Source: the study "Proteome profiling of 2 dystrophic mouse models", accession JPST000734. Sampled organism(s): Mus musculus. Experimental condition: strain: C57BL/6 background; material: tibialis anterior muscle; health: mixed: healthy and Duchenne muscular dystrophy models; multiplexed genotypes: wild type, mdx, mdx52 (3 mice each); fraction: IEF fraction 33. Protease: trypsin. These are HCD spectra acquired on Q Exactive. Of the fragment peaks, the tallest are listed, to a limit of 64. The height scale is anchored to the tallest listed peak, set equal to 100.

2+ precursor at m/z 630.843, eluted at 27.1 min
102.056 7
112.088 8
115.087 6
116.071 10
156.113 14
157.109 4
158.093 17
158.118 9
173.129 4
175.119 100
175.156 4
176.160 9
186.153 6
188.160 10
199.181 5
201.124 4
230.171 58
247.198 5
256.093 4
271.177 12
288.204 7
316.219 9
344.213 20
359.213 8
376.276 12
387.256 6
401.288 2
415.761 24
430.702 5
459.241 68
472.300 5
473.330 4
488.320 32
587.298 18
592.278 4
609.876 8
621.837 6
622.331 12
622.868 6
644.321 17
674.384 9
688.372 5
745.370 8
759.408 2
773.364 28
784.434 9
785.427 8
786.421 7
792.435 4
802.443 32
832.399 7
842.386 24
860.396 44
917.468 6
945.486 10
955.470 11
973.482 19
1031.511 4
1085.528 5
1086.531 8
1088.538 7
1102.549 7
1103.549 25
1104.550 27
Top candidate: (+229.16)-NDQGESLIR
Certainty: 0.99
Modified residues: a TMT 6/10/11-plex tag on the N-terminus; Share of listed intensity explained: 69%; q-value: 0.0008; Source protein: Protein MON2 homolog (Mon2, Q80TL7); Residues: 913-921; Taxon: Mus musculus; Observed mass: 1259.671 Da
Assigned peaks:
102.056 7 immonium E
112.088 8 immonium R-NH3
115.087 6 none
116.071 10 none
156.113 14 none
157.109 4 y(1)-H2O
158.093 17 y(1)-NH3
158.118 9 none
173.129 4 internal SL-CO
175.119 100 y(1)
175.156 4 none
176.160 9 none
186.153 6 none
188.160 10 none
199.181 5 none
201.124 4 internal SL
230.171 58 intact tag
247.198 5 none
256.093 4 none
271.177 12 y(2)-NH3
288.204 7 y(2)
316.219 9 a(1)
344.213 20 b(1)
359.213 8 none
376.276 12 none
387.256 6 none
401.288 2 y(3)
415.761 24 none
430.702 5 none
459.241 68 b(2)
472.300 5 none
473.330 4 none
488.320 32 y(4)
587.298 18 b(3)
592.278 4 none
609.876 8 none
621.837 6 parent-H2O 2+
622.331 12 parent-NH3 2+
622.868 6 none
644.321 17 b(4)
674.384 9 y(6)
688.372 5 none
745.370 8 a(5)
759.408 2 none
773.364 28 b(5)
784.434 9 y(7)-H2O
785.427 8 none
786.421 7 none
792.435 4 none
802.443 32 y(7)
832.399 7 a(6)
842.386 24 b(6)-H2O
860.396 44 b(6)
917.468 6 y(8)
945.486 10 a(7)
955.470 11 b(7)-H2O
973.482 19 b(7)
1031.511 4 none
1085.528 5 none
1086.531 8 none
1088.538 7 none
1102.549 7 none
1103.549 25 none
1104.550 27 none